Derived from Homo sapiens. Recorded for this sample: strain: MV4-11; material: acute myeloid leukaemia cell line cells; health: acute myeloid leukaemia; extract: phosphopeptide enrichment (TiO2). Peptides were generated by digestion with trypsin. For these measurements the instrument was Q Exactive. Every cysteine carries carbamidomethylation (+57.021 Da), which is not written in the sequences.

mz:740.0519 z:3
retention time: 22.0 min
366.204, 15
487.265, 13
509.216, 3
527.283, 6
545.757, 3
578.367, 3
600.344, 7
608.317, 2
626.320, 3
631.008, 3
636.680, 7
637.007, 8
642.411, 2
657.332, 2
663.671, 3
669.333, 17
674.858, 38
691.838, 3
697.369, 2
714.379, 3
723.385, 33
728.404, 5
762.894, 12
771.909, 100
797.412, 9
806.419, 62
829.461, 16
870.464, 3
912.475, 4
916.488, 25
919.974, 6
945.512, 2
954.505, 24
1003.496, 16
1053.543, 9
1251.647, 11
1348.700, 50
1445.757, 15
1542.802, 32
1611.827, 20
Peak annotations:
487.265	y5
600.344	y6
728.404	y7
829.461	y8
916.488	y9
1053.543	y10
527.283	y10^2
1251.647	y12
626.320	y12^2
1348.700	y13
674.858	y13^2
1445.757	y14
723.385	y14^2
1542.802	y15
771.909	y15^2
1003.496	y19^2
669.333	y19^3
870.464	b8
714.379	y14-H2O^2
762.894	y15-H2O^2
1611.827	y16-H3PO4
806.419	y16-H3PO4^2
954.505	y19-H3PO4^2
578.367	b6-H3PO4
ID: VIPAKS(ph)PPPPTHSTQLGAPSR, 99%
Modified residues: phosphorylation on S6
Theoretical neutral mass: 2217.1307 Da
Error: +1.4 ppm
Explained intensity: 88%
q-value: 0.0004
Protein: Myocyte-specific enhancer factor 2D (MEF2D, Q14814)
Location: 246-266
Residues the ladder does not order: V1-I2, P3-S6, P10-T11, G17-R21